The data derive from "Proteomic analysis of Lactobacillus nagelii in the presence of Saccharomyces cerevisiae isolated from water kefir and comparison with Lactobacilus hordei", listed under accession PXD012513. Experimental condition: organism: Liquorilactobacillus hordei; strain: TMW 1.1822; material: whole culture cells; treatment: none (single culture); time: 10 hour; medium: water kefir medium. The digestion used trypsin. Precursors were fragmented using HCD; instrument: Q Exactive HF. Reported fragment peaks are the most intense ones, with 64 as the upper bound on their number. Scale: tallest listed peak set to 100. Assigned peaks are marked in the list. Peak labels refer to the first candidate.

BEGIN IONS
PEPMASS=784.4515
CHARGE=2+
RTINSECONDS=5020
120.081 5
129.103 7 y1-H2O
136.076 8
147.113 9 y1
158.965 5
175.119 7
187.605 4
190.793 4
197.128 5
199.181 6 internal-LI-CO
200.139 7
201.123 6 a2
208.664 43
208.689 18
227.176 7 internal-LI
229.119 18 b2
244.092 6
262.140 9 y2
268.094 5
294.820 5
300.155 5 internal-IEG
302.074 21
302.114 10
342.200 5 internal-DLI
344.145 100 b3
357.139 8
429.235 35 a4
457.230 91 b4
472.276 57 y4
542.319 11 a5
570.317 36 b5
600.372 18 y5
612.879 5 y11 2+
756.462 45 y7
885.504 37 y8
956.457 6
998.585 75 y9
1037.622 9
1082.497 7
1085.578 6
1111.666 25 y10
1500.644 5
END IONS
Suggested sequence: IDDLIIEGVKPLDK
Match confidence: near certain
Close rivals: none
Mods: none | Mass error: +1.0 ppm | Matched intensity: 76% | Backbone bonds with an ion: 10 of 13 | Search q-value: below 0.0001 | Measured neutral mass: 1566.888 Da | Residues whose order the peaks leave open: I1-D2, G8-V9, P11-L12